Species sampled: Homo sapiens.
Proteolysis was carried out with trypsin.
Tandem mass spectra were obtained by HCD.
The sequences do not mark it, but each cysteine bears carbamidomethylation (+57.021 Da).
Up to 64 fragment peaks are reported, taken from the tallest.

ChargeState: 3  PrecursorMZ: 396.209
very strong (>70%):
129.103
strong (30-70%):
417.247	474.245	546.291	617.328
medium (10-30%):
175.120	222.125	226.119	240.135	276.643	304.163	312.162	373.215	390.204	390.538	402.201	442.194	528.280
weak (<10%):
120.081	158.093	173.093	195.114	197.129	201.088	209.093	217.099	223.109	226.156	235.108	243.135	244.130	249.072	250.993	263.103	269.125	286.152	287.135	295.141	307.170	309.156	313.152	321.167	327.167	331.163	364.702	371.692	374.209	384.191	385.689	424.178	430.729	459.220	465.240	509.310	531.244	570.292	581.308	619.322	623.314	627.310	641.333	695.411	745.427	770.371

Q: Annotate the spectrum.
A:
175.120: y1+ +R
304.163: y2+ +E
417.247: y3+ +L
546.291: y4+ +E
617.328: y5+ +A
745.427: y6+ +K
373.215: y6++
430.729: y7++ +D
474.245: y8++ +S
240.135: b2+ +[-17.0265]-QK
327.167: b3+ +S
442.194: b4+ +D
570.292: b5+ +K
641.333: b6+ +A
321.167: b6++
770.371: b7+ +E
385.689: b7++
158.093: y1-NH3+
286.152: y2-H2O+
287.135: y2-NH3+
528.280: y4-H2O+
364.702: y6-NH3++
465.240: y8-H2O++
222.125: b2-H2O+
223.109: b2-NH3+
309.156: b3-H2O+
276.643: b5-H2O++
623.314: b6-H2O+
312.162: b6-H2O++
390.204: precursor-H2O+++
173.093: int(AE-CO)
201.088: int(AE)
243.135: int(EL)
244.130: int(DK)
313.152: int(KSD-H2O)
331.163: int(KSD)
402.201: int(SDKA)
390.538: precursor-H2O+++ iso1

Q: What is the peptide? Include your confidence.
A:
- [-17.0265]-QKSDKAELER - near certain

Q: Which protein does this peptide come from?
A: Kinesin-like protein KIF16B (KIF16B, Q96L93), residues 623 to 632.

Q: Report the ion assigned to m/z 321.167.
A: The ion at m/z 321.167 is b6++, corresponding to the first 6 residues (QKSDKA), charge 2+.

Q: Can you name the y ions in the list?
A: y1, y2, y3, y4, y5, y6, y7 and y8.

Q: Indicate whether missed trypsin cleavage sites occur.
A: Yes: after K2 and K5 (2 in all).